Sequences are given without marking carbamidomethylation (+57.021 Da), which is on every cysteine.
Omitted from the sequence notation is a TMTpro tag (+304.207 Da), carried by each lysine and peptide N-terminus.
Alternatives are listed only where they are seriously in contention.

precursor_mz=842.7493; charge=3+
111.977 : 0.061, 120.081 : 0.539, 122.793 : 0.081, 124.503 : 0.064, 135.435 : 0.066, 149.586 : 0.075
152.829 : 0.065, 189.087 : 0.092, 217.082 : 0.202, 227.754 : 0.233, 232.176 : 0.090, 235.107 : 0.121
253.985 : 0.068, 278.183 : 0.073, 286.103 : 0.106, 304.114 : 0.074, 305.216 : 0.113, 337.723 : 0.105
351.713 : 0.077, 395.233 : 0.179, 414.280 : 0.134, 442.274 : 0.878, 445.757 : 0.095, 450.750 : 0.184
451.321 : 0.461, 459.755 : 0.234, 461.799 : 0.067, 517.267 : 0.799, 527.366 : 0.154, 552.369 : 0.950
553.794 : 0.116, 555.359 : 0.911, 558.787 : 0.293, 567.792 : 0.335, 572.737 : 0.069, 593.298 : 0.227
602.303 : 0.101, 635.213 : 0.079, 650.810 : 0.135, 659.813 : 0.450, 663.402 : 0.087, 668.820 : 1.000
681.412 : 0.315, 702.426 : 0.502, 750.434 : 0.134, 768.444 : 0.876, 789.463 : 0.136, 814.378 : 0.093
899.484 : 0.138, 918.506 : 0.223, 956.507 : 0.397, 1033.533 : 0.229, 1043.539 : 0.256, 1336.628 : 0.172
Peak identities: y1 +K at 451.32, y2 +T at 552.37, y3 +E at 681.41, y4 +S at 768.44, y5 +M at 899.48, y6 +G at 956.51, y7 +S at 1043.54, b1 +H at 442.27, b2 +I at 555.36, b2++ at 278.18, b3 +F at 702.43, b3++ at 351.71, b4 +S at 789.46, b4++ at 395.23, b5 +E at 918.51, b5++ at 459.76, b6 +D at 1033.53, b6++ at 517.27, b7++ +T at 567.79, b9 +SD at 1336.63, b9++ at 668.82, b12++ +FSG at 814.38, y3-H2O at 663.40, y4-H2O at 750.43, b5-H2O++ at 450.75, b7-H2O++ at 558.79, b8-H2O++ at 602.30, b9-H2O++ at 659.81, a1 at 414.28, a2 at 527.37, internal-TS at 189.09, internal-SE at 217.08, internal-FS at 235.11, internal-DTS-H2O at 286.10, internal-DTS at 304.11, immonium F at 120.08, intact tag at 305.22
ID: HIFSEDTSDFSGMSETK
Confidence: 99%
Formula: C97[13C]14H170N22[15N]4O38S; Monoisotopic mass: 2525.2241 Da; Mass error: +0.8 ppm; Share of listed intensity explained: 88%; Bonds covered: 15 of 16; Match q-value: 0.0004; Source protein: Serpin B5 (SERPINB5, P36952); Protein positions: 295-311; Observed mass: 2525.226 Da; Order not shown by the fragments: S8-D9

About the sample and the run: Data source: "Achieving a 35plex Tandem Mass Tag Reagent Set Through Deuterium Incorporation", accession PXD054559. Sample source (organism): Homo sapiens. Experimental condition: material: cells. The proteins were cleaved with trypsin. The peptide ions were fragmented by HCD.